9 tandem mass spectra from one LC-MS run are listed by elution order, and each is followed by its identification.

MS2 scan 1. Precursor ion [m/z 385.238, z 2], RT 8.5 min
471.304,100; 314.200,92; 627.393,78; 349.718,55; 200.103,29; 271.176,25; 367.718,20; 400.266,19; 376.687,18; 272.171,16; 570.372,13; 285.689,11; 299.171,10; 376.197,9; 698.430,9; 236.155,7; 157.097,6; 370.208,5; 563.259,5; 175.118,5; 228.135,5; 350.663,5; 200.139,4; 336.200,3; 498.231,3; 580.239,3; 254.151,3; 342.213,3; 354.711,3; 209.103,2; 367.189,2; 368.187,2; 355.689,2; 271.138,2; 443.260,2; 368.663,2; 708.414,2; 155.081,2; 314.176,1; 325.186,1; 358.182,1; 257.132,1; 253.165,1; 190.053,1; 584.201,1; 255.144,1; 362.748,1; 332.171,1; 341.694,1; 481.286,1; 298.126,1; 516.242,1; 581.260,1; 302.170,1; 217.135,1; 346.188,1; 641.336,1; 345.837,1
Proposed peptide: AAGVAKPR
Reliability: 0.99
Chemical formula: C33H60N12O9
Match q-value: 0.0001
Measured neutral mass: 768.461 Da
Order not shown by the fragments: none
Fragment annotation: 157.097 is int(GV), 175.118 is y1, 200.103 is b3, 200.139 is int(AK), 228.135 is int(AGV), 236.155 is y4(2+), 255.144 is y2-17, 271.176 is a4, 272.171 is y2, 285.689 is y5(2+), 299.171 is b4, 314.200 is y6(2+), 342.213 is a5, 349.718 is y7(2+), 370.208 is b5, 400.266 is y3, 471.304 is y4, 570.372 is y5, 627.393 is y6, 698.430 is y7

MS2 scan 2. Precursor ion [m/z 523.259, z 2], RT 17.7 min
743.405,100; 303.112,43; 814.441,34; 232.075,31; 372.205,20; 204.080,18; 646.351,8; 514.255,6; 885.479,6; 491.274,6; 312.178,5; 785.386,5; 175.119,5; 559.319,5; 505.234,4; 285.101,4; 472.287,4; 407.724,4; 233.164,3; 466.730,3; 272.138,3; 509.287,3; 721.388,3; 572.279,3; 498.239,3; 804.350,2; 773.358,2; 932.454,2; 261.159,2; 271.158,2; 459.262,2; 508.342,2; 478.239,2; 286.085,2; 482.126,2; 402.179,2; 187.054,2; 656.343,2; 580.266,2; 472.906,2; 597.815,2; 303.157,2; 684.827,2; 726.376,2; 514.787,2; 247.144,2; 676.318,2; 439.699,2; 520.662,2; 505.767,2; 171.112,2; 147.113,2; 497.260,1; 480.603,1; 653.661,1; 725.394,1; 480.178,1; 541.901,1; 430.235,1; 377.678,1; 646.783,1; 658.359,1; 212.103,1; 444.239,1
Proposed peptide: C[Carbamidomethyl]AAPSSPSLR
Reliability: 0.99
Chemical formula: C42H72N14O15S
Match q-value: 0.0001
Measured neutral mass: 1044.503 Da
Order not shown by the fragments: P7-L9
Fragment annotation: 175.119 is y1, 204.080 is a2, 232.075 is b2, 271.158 is y5-18(2+), 285.101 is b3-18, 303.112 is b3, 372.205 is y7(2+), 407.724 is y8(2+), 472.287 is y4, 514.255 is precursor-18(2+), 559.319 is y5, 646.351 is y6, 725.394 is y7-18, 726.376 is y7-17, 743.405 is y7, 814.441 is y8, 885.479 is y9

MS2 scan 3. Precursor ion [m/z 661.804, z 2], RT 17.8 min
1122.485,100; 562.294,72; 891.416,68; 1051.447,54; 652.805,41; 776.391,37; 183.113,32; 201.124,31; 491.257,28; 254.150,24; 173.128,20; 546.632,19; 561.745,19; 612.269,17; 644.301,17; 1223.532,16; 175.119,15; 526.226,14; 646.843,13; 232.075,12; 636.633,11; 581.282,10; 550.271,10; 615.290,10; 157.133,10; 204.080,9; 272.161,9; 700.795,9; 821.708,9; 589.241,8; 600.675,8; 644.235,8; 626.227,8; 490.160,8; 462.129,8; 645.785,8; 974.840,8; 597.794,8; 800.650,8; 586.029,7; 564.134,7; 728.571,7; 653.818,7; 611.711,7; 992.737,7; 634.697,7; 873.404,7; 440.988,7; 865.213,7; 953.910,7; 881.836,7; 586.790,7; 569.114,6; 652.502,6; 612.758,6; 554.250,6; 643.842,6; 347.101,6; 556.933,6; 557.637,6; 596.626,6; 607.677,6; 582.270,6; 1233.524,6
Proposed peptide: VTAC[Carbamidomethyl]DDVASSAAR
Reliability: 0.99
Chemical formula: C51H87N17O22S
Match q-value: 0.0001
Measured neutral mass: 1321.593 Da
Order not shown by the fragments: D6-V7, S9-A12
Fragment annotation: 173.128 is a2, 175.119 is y1, 183.113 is b2-18, 201.124 is b2, 204.080 is int(AC[Carbamidomethyl]-28), 232.075 is int(AC[Carbamidomethyl]), 254.150 is b3-18, 272.161 is b3, 347.101 is int(AC[Carbamidomethyl]D), 462.129 is int(AC[Carbamidomethyl]DD), 490.160 is int(C[Carbamidomethyl]DDV), 491.257 is y5, 526.226 is y10(2+), 561.745 is y11(2+), 562.294 is y6, 612.269 is y12(2+), 644.235 is b6-18, 652.805 is precursor-18(2+), 776.391 is y8, 873.404 is y9-18, 891.416 is y9, 1051.447 is y10, 1122.485 is y11, 1223.532 is y12

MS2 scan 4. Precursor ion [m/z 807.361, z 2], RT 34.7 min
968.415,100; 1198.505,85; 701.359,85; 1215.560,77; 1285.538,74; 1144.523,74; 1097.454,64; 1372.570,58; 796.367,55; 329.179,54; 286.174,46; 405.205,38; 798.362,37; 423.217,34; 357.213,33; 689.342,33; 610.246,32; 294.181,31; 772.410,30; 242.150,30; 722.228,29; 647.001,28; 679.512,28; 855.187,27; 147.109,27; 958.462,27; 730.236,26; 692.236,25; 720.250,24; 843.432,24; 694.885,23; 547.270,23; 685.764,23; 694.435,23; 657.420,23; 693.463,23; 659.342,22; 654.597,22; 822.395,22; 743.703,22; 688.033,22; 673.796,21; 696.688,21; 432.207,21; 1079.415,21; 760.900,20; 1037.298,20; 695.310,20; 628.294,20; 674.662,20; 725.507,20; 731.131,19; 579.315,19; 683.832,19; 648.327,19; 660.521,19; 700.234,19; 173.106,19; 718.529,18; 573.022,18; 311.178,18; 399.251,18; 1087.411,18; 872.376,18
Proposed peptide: AGLSSTEGDGC[Carbamidomethyl]GVEFK
Reliability: 0.99
Chemical formula: C66H104N18O27S
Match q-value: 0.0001
Measured neutral mass: 1612.707 Da
Order not shown by the fragments: A1-L3, G8-D9, G10-C11, G12-E14, F15-K16
Fragment annotation: 242.150 is b3, 294.181 is y2, 329.179 is b4, 579.315 is y5, 628.294 is b7-18, 796.367 is y7, 798.362 is precursor-18(2+), 968.415 is y9, 1097.454 is y10, 1198.505 is y11, 1285.538 is y12, 1372.570 is y13

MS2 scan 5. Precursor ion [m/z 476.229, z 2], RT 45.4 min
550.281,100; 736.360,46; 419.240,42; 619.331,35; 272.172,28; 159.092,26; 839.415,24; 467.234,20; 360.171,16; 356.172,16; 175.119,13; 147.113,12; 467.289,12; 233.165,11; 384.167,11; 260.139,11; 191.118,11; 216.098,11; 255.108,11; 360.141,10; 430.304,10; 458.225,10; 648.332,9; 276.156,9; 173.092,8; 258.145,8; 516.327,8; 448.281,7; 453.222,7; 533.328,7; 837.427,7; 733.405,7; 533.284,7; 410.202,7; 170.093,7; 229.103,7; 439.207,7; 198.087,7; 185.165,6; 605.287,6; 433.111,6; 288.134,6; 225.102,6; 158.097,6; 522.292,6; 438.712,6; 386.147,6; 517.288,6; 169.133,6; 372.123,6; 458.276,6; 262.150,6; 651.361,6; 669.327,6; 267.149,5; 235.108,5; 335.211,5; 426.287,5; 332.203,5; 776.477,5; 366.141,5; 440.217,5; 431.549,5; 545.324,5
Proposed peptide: GGTWMFPR
Reliability: 0.99
Chemical formula: C44H62N12O10S
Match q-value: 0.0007
Measured neutral mass: 950.443 Da
Order not shown by the fragments: G1-T3
Fragment annotation: 159.092 is Imm-W, 175.119 is y1, 198.087 is b3-18, 216.098 is b3, 260.139 is int(TW-28), 272.172 is y2, 288.134 is int(TW), 360.171 is y5-17(2+), 384.167 is b4-18, 410.202 is y6-18(2+), 419.240 is y3, 438.712 is y7-18(2+), 439.207 is y7-17(2+), 550.281 is y4, 736.360 is y5

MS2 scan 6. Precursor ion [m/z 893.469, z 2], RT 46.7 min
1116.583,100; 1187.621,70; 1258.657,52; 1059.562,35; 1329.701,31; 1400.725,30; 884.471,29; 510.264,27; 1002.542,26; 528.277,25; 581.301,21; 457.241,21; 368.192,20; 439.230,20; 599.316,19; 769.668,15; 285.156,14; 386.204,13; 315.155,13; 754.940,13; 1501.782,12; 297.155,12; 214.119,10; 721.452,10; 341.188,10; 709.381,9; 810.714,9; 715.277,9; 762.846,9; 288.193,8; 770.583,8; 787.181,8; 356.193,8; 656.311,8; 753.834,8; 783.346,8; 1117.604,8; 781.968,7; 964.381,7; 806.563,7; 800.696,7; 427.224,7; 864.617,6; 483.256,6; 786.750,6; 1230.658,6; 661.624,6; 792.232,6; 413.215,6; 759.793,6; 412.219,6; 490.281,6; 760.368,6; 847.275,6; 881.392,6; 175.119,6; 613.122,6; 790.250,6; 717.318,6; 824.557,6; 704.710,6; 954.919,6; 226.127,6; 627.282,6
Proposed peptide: AAAATAAAAGGPTSNLAMLR
Reliability: 0.99
Chemical formula: C74H128N24O25S
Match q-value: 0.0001
Measured neutral mass: 1784.923 Da
Order not shown by the fragments: P12-L16, A17-L19
Fragment annotation: 175.119 is y1, 214.119 is b3, 285.156 is b4, 368.192 is b5-18, 386.204 is b5, 439.230 is b6-18, 457.241 is b6, 490.281 is y4, 510.264 is b7-18, 528.277 is b7, 581.301 is b8-18, 599.316 is b8, 884.471 is precursor-18(2+), 1002.542 is y9, 1059.562 is y10, 1116.583 is y11, 1187.621 is y12, 1258.657 is y13, 1329.701 is y14, 1400.725 is y15, 1501.782 is y16

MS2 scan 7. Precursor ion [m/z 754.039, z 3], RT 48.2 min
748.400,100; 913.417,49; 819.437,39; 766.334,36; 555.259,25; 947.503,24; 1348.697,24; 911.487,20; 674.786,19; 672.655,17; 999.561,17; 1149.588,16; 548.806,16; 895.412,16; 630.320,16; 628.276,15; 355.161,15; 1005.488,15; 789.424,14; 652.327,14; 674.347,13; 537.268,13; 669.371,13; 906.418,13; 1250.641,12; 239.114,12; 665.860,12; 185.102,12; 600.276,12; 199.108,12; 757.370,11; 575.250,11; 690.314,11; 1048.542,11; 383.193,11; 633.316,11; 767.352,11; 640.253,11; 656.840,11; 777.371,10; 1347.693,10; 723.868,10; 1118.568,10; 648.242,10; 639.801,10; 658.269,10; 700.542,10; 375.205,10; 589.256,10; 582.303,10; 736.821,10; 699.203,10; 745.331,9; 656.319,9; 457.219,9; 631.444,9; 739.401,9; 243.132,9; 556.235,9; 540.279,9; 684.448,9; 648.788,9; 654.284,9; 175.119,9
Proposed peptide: HTTQSPNFPTTTQAPDTFLR
Reliability: 0.99
Chemical formula: C99H150N28O33
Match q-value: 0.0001
Measured neutral mass: 2259.095 Da
Order not shown by the fragments: H1-T2, T3-S5, P6-F8, P15-L19
Fragment annotation: 175.119 is y1, 199.108 is int(PT), 239.114 is b2, 555.259 is b5, 674.347 is y12(2+), 748.400 is y6, 819.437 is y7, 895.412 is b8-18, 913.417 is b8, 947.503 is y8, 1048.542 is y9, 1149.588 is y10, 1250.641 is y11, 1347.693 is y12

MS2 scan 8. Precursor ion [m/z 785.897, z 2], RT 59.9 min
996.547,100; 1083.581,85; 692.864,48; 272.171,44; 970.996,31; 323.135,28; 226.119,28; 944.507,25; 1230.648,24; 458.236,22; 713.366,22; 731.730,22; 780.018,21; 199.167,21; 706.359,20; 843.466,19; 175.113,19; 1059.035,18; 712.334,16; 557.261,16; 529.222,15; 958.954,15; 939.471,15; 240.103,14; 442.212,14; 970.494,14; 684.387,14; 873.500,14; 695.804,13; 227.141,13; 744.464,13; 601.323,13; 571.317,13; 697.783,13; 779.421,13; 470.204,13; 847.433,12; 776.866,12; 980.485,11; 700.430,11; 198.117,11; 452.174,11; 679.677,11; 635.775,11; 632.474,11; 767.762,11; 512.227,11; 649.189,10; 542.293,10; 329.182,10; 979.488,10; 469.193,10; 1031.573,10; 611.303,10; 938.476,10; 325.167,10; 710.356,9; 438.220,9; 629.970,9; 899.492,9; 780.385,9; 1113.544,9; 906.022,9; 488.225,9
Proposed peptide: EGPGFSPSQLLGEPR
Reliability: 0.99
Chemical formula: C69H107N19O23
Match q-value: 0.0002
Measured neutral mass: 1569.779 Da
Order not shown by the fragments: E1-G2, P3-G4, S8-L10, G12-E13, P14-R15
Fragment annotation: 272.171 is y2, 323.135 is b4-18, 329.182 is int(SQL), 458.236 is y4, 470.204 is b5-18, 542.293 is y10(2+), 571.317 is y5, 692.864 is y13(2+), 899.492 is y8, 996.547 is y9, 1083.581 is y10, 1230.648 is y11

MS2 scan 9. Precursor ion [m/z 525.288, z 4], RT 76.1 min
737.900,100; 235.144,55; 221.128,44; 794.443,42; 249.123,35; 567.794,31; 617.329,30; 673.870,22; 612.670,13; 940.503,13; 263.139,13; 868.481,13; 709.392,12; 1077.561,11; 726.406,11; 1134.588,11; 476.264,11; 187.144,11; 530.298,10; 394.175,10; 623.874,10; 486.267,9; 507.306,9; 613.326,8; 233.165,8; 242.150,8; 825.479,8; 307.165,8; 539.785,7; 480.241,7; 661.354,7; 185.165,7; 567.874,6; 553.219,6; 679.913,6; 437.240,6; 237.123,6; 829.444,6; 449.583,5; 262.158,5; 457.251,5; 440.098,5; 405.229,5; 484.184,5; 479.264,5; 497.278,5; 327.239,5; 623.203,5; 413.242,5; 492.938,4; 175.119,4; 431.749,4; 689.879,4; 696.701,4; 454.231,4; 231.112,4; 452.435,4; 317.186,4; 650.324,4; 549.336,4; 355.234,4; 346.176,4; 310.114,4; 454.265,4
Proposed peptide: VYTFIGAIVGHDVLHAMVR
Reliability: 0.99
Chemical formula: C97H152N26O24S
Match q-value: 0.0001
Measured neutral mass: 2097.123 Da
Order not shown by the fragments: V1-Y2, T3-F4, M17-V18
Fragment annotation: 175.119 is y1, 221.128 is int(TF-28), 231.112 is int(TF-18), 235.144 is a2, 242.150 is int(IGA), 249.123 is int(TF), 263.139 is b2, 307.165 is y5(2+), 310.114 is int(GHD), 346.176 is b3-18, 355.234 is int(IGAI), 405.229 is y3, 413.242 is y7(2+), 449.583 is y12(3+), 476.264 is y4, 567.794 is y10(2+), 612.670 is y17(3+), 613.326 is y5, 617.329 is y11(2+), 673.870 is y12(2+), 709.392 is y13(2+), 726.406 is y6, 737.900 is y14(2+), 794.443 is y15(2+), 825.479 is y7, 940.503 is y8, 1077.561 is y9, 1134.588 is y10

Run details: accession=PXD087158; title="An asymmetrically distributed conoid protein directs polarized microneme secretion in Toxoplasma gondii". This sample is of Toxoplasma gondii ME49 origin. Recorded for this sample: extract: streptavidin enrichment of biotinylated proteins, in-gel tryptic digest. enzyme=trypsin.